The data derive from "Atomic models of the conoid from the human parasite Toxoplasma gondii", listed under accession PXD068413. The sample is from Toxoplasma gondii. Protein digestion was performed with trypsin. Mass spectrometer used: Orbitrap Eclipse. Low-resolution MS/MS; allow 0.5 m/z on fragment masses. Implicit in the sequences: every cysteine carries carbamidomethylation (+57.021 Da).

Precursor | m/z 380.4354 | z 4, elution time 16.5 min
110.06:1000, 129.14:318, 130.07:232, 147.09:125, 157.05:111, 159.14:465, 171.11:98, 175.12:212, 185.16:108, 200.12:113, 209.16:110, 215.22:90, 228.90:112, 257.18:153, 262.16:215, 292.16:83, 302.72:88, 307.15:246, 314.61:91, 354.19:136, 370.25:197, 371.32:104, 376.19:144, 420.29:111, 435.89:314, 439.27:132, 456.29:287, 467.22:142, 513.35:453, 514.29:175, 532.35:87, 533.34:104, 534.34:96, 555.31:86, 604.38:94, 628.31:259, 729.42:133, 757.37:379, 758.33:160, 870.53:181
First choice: HTDLHWSSVGHSR
Certainty: 0.99
Other possibilities: -
Calculated monoisotopic mass: 1517.7124 Da
Intensity explained: 41%
Bonds covered: 9 of 12
Protein match: EF hand domain-containing protein (TGME49_227800, S8GFP6)
Organism: Toxoplasma gondii
Observed mass: 1517.712 Da
Residues the ladder does not order: H1-D3
Peaks accounted for:
110.06 imm(H)
159.14 imm(W)
456.29 y4
262.16 y2
175.12 y1
376.19 prec-H2O 4+
467.22 b4
354.19 b3
729.42 y7
200.12 y3 2+
604.38 b5
302.72 b5 2+
532.35 b9 2+
555.31 y5